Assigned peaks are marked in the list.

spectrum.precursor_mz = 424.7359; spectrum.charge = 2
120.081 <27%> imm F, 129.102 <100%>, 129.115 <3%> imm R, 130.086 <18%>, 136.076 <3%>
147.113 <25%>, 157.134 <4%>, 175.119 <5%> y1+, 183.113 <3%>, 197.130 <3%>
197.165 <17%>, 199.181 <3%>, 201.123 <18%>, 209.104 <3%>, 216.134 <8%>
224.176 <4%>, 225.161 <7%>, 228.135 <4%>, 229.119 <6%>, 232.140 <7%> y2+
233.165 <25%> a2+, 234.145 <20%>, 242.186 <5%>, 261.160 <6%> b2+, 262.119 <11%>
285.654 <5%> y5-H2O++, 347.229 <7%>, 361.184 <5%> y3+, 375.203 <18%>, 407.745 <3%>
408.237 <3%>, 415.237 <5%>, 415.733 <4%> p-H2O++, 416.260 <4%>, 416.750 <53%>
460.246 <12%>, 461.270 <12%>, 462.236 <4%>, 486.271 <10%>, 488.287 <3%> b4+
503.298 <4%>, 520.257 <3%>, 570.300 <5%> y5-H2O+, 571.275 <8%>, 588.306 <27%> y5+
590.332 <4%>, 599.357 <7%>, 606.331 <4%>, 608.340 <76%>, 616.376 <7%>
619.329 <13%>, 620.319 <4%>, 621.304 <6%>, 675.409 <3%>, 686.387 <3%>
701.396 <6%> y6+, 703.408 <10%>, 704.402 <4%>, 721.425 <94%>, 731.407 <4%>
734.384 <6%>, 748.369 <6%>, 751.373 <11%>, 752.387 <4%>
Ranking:
1. FLQVEGR, confident, 99%
Formula: C38H61N11O11
Calculated mass: 847.4552 Da
Bond coverage: 5 of 6
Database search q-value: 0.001
Neutral mass: 847.457 Da
Order taken from the database: Q3-V4
Probably co-isolated: KLFNLSK, 2+, precursor 425.26. Ions: y1+ = 147.113 | y2+ = 234.145 | b2+ = 242.186 | y3+ = 347.229 | y4+ = 461.270 | b4+ = 503.298 | y5+ = 608.340 | y6+ = 721.425

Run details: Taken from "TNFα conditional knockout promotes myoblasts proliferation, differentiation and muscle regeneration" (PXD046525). Derived from Mus musculus. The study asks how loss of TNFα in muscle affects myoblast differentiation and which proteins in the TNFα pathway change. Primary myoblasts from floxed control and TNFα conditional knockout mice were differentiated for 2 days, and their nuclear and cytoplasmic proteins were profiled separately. The protein sample was treated with trypsin for digestion. Spectra were acquired by HCD fragmentation; the instrument was Orbitrap Exploris 480.